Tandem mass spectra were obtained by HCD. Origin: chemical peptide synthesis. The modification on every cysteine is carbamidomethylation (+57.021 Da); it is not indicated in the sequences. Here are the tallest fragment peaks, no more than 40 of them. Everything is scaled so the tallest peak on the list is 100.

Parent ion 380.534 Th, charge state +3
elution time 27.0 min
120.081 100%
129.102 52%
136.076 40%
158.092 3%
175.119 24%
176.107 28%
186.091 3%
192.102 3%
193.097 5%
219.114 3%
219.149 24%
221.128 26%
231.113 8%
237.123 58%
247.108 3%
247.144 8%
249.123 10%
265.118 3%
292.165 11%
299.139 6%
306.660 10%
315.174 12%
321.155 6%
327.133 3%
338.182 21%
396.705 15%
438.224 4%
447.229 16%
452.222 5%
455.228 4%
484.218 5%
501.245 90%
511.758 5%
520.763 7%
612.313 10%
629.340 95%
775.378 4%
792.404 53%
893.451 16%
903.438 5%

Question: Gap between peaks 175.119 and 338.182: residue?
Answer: For a gap of 163.063, the match is tyrosine (Y), with residue mass 163.063.

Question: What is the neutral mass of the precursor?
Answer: It comes to 1138.580 Da, via (m/z − 1.00728) × 3.

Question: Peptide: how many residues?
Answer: Residues: 8.

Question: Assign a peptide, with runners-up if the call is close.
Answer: VFTYKYYR - 99%

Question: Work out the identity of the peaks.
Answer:
175.119: y(1)
338.182: y(2)
501.245: y(3)
629.340: y(4)
315.174: y(4)++
792.404: y(5)
396.705: y(5)++
893.451: y(6)
447.229: y(6)++
520.763: y(7)++
247.144: b(2)
158.092: y(1)-NH3
321.155: y(2)-NH3
484.218: y(3)-NH3
612.313: y(4)-NH3
306.660: y(4)-NH3++
775.378: y(5)-NH3
438.224: y(6)-H2O++
511.758: y(7)-H2O++
219.149: a(2)
221.128: int(FT-CO)
231.113: int(FT-H2O)
237.123: int(TY-CO)
247.108: int(TY-H2O)
249.123: int(FT)
265.118: int(TY)
292.165: int(YK)
299.139: int(YY-CO)
327.133: int(YY)
455.228: int(YKY)
120.081: immonium F
136.076: immonium Y

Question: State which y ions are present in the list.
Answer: y1, y2, y3, y4, y5, y6 and y7.

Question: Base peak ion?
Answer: Assignment for m/z 120.081: immonium F, i.e. the immonium ion of phenylalanine.

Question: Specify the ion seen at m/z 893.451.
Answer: The m/z 893.451 peak is y(6), meaning the last 6 residues (TYKYYR), charge 1+.